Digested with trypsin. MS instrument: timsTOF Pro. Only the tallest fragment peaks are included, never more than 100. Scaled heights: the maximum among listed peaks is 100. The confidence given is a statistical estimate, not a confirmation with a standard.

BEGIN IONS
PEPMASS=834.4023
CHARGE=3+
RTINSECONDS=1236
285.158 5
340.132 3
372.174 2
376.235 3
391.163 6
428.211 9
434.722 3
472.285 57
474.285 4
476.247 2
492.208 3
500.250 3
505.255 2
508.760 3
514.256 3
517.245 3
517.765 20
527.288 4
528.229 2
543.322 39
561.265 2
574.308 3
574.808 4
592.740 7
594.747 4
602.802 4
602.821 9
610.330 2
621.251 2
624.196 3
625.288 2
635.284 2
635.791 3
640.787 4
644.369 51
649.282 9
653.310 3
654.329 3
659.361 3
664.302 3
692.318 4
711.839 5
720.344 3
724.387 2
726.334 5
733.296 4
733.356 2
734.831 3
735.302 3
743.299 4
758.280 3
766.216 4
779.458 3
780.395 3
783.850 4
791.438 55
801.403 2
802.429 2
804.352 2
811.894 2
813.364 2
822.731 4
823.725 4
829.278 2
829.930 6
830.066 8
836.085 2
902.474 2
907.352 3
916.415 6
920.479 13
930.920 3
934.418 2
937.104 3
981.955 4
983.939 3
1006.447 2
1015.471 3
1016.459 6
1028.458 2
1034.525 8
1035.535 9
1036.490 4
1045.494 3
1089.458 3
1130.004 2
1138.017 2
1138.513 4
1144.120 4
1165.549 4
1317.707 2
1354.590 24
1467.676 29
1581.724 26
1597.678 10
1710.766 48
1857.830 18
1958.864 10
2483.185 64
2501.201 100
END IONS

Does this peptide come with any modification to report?
No, nothing to report.

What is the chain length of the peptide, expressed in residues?
Length: 22 residues.

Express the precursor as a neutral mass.
The calculation (m/z − 1.00728) × 3 returns 2500.185 Da.

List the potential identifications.
1. LLDDSHMNEELGINEFTAPSIR, probability 0.99

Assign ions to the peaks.
472.29 y4, 543.32 y5, 644.37 y6, 791.44 y7, 920.48 y8, 1034.53 y9, 517.77 y9++, 574.31 y10++, 602.82 y11++, 1317.71 y12, 659.36 y12++, 1138.02 y20++, 528.23 b9++, 592.74 b10++, 649.28 b11++, 1354.59 b12, 1467.68 b13, 1581.72 b14, 1710.77 b15, 1857.83 b16, 1958.86 b17, 1015.47 b18++, 902.47 y8-H2O, 508.76 y9-H2O++, 1006.45 b18-H2O++, 2501.20 precursor, 372.17 internal EEL, 391.16 internal NEF, 492.21 internal NEFT, 574.81 y10++ iso1, 1035.54 y9 iso1, 1138.51 y20++ iso1

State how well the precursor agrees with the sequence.
Compared with the calculated m/z (834.4041), the error amounts to -2.1 ppm.